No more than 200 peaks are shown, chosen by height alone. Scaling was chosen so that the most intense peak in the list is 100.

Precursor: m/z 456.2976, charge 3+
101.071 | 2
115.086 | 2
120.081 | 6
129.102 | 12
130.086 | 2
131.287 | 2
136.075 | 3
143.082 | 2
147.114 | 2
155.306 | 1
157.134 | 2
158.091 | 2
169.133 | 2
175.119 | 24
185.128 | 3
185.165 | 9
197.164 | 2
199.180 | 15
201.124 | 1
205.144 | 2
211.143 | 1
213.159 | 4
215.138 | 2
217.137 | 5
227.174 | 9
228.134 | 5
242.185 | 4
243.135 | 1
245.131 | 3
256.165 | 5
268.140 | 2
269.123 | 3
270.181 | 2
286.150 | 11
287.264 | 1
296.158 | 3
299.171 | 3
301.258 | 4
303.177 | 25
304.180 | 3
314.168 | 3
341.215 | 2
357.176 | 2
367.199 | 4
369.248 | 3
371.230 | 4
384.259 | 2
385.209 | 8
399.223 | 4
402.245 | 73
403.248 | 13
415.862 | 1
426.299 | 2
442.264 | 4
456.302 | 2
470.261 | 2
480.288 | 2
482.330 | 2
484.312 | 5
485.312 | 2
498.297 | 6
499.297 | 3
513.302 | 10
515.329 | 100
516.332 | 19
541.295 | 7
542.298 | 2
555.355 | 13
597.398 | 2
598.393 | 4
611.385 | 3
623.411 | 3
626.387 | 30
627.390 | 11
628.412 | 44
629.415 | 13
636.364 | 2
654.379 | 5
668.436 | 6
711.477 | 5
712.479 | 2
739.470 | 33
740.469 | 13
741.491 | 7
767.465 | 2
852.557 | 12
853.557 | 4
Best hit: IKEIAALLLVQR 98%
Mods: none
Calculated monoisotopic mass: 1365.8708 Da
Matched intensity: 81%
Bonds covered: 10 of 11
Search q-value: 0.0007
Stretches of unproven order: I1-K2
Fragment ions: 175.119 (y1), 303.177 (y2), 402.245 (y3), 515.329 (y4), 628.412 (y5), 741.491 (y6), 242.185 (b2), 371.230 (b3), 484.312 (b4), 555.355 (b5), 626.387 (b6), 739.470 (b7), 852.557 (b8), 158.091 (y1-NH3), 286.150 (y2-NH3), 611.385 (y5-NH3), 598.393 (a6), 711.477 (a7), 115.086 (internal AA-CO), 143.082 (internal AA), 157.134 (internal IA-CO), 185.128 (internal IA), 185.165 (internal LV-CO), 199.180 (internal LL-CO), 213.159 (internal LV), 215.138 (internal EI-CO), 227.174 (internal LL), 228.134 (internal VQ), 243.135 (internal EI), 256.165 (internal IAA), 341.215 (internal LVQ), 369.248 (internal IAAL), 385.209 (internal EIAA), 442.264 (internal KEIA), 101.071 (immonium Q), 304.180 (y2 13C), 403.248 (y3 13C), 485.312 (b4 13C), 516.332 (y4 13C), 627.390 (b6 13C), 629.415 (y5 13C), 712.479 (a7 13C), 740.469 (b7 13C), 853.557 (b8 13C)

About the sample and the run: The study isolates and characterises a virophage (PgVV-14T) that co-infects the alga Phaeocystis globosa together with the giant virus PgV-14T. Proteomics was done on purified viral particles, a virophage-only lysate, and infected versus control cells at early, middle and late infection (4, 6 and 8 h). Conditions of this sample: method: Q Exactive HF. Proteins were cut into peptides with trypsin. Fragment ions were generated by HCD.